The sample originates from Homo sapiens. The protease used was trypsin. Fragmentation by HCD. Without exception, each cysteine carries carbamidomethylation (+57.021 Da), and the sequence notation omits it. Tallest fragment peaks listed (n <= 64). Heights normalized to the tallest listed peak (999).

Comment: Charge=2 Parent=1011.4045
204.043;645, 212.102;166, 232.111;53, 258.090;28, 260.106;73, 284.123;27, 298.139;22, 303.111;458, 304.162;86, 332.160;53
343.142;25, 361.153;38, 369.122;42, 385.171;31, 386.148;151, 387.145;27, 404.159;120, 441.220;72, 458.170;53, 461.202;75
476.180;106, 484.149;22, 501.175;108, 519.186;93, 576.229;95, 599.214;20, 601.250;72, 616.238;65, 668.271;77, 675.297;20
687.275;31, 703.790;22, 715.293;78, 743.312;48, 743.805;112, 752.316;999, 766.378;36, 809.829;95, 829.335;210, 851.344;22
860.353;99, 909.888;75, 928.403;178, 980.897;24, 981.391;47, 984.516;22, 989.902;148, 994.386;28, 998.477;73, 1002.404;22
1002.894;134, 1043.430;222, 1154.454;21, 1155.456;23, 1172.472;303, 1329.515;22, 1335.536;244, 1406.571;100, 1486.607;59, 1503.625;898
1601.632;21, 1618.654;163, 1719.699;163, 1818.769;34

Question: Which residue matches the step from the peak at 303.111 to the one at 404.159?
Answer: It works out to 101.048, which fits threonine (T) (residue mass 101.048).

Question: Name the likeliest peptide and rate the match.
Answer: [Carbamyl]-CVTDPAYEDVNNCHER - very high, 99%

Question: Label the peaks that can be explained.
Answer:
b1: 204.043
int DPA: 284.123
b2: 303.111
y2: 304.162
int PAY: 332.160
int TDPA: 385.171
b3-H2O: 386.148
b3: 404.159
y3: 441.220
int PAYE: 461.202
b4-H2O: 501.175
b4: 519.186
int PAYED: 576.229
y4: 601.250
b5: 616.238
y10++: 668.271
int PAYEDV: 675.297
b6: 687.275
y11++: 703.790
y5: 715.293
y12-H2O++: 743.312
y12-NH3++: 743.805
y12++: 752.316
y13++: 809.829
y6: 829.335
y14-H2O++: 851.344
y14++: 860.353
y15++: 909.888
y7: 928.403
precursor-H2O++: 1002.404
precursor-NH3++: 1002.894
y8: 1043.430
y9-H2O: 1154.454
y9-NH3: 1155.456
y9: 1172.472
y10: 1335.536
y11: 1406.571
y12-NH3: 1486.607
y12: 1503.625
y13-NH3: 1601.632
y13: 1618.654
y14: 1719.699
y15: 1818.769

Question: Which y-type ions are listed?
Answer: y2, y3, y4, y5, y6, y7, y8, y9, y10, y11, y12, y13, y14 and y15.

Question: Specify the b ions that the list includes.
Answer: b1, b2, b3, b4, b5 and b6.